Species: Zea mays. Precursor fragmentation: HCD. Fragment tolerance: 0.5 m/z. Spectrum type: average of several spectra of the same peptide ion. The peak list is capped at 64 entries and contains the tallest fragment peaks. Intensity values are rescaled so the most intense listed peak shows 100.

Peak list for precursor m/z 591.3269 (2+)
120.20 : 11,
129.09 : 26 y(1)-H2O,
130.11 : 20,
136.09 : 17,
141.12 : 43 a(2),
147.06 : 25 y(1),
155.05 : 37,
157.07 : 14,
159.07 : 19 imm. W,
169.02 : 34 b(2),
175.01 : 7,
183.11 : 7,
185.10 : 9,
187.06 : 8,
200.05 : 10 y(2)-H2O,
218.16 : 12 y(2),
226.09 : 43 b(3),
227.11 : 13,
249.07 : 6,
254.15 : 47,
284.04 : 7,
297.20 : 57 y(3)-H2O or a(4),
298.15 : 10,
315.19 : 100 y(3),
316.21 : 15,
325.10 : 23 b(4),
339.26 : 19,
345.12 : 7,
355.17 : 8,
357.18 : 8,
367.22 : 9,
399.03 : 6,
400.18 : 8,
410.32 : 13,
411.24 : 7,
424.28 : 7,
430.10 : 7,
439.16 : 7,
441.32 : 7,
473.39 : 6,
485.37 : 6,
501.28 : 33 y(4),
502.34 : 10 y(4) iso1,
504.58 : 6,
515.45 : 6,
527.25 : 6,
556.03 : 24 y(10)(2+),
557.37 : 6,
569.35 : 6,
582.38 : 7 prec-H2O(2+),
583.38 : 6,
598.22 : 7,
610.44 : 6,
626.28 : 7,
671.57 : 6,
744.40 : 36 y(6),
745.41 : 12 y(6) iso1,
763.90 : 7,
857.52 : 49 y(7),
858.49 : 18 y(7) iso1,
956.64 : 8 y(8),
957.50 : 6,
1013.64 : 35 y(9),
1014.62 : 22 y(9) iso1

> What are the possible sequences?
APGVIGWWPAK [99%]

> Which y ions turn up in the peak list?
y1, y2, y3, y4, y6, y7, y8, y9 and y10.